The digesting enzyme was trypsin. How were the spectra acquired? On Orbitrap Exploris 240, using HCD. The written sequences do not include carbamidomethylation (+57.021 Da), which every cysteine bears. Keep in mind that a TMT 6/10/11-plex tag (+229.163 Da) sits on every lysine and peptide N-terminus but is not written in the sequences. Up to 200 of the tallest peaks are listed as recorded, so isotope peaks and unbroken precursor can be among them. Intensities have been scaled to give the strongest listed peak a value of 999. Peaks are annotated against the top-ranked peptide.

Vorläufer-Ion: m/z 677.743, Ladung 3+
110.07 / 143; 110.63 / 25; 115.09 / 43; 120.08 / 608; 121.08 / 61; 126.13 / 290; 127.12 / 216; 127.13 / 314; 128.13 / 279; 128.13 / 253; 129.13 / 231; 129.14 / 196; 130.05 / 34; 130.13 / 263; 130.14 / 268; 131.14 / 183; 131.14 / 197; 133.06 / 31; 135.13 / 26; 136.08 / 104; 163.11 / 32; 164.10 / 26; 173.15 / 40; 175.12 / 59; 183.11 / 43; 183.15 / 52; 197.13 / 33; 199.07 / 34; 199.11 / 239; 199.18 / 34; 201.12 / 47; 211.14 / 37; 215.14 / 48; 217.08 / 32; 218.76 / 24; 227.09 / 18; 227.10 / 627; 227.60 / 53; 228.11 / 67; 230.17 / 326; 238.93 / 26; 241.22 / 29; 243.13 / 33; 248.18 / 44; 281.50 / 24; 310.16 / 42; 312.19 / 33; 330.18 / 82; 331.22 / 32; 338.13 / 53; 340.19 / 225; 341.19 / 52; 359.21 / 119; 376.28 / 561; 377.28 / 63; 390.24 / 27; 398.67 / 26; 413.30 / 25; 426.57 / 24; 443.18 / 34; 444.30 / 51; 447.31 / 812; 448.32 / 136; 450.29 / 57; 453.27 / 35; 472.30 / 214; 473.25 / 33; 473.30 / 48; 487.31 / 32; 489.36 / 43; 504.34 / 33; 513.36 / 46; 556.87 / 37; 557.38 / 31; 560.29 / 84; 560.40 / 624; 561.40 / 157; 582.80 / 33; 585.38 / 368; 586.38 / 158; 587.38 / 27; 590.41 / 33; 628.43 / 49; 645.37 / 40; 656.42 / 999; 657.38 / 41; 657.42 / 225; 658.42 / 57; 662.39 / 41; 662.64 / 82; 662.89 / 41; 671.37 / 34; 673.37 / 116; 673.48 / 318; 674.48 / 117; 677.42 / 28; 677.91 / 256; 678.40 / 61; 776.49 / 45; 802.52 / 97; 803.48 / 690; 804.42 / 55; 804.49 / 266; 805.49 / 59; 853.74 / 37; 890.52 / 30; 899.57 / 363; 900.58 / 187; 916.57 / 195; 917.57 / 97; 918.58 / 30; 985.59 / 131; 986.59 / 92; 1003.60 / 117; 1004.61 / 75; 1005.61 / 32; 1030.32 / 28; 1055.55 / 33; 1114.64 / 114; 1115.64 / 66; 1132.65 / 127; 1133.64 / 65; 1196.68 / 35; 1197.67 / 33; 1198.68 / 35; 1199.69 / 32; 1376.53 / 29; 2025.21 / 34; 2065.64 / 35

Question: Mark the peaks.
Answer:
120.08 → immonium F
121.08 → immonium F isotope
126.13 → reporter
127.12 → reporter
127.13 → reporter
128.13 → reporter
128.13 → reporter
129.13 → reporter
129.14 → reporter
130.13 → reporter
130.14 → reporter
131.14 → reporter
131.14 → reporter
183.11 → internal-LS-H2O
199.07 → internal-SE-H2O
199.11 → internal-EP-CO
201.12 → internal-LS
215.14 → internal-EI-CO
217.08 → internal-SE
227.10 → internal-EP
228.11 → internal-EP isotope
230.17 → tag ion
243.13 → internal-EI
331.22 → a1+
340.19 → internal-PEI
341.19 → internal-PEI isotope
359.21 → b1+
376.28 → y1+
377.28 → y1+ isotope
443.18 → internal-SEPE
444.30 → a2+
447.31 → y2+
448.32 → y2+ isotope
450.29 → y6++
453.27 → internal-PEIL
472.30 → b2+
473.30 → b2+ isotope
557.38 → a3+
560.40 → y3+
561.40 → y3+ isotope
585.38 → b3+
586.38 → b3+ isotope
587.38 → b3+ 2nd isotope
628.43 → a4+
656.42 → b4+
657.42 → b4+ isotope
658.42 → b4+ 2nd isotope
673.48 → y4+
674.48 → y4+ isotope
802.52 → y5+
803.48 → b5+
804.49 → b5+ isotope
805.49 → b5+ 2nd isotope
899.57 → y6+
900.58 → y6+ isotope
916.57 → b6+
917.57 → b6+ isotope
918.58 → b6+ 2nd isotope
985.59 → b7-H2O+
986.59 → b7-H2O+ isotope
1003.60 → b7+
1004.61 → b7+ isotope
1005.61 → b7+ 2nd isotope
1114.64 → b8-H2O+
1115.64 → b8-H2O+ isotope
1132.65 → b8+
1133.64 → b8+ isotope

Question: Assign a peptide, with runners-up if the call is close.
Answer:
* ELLAFLSEPEILAK (high, 99%)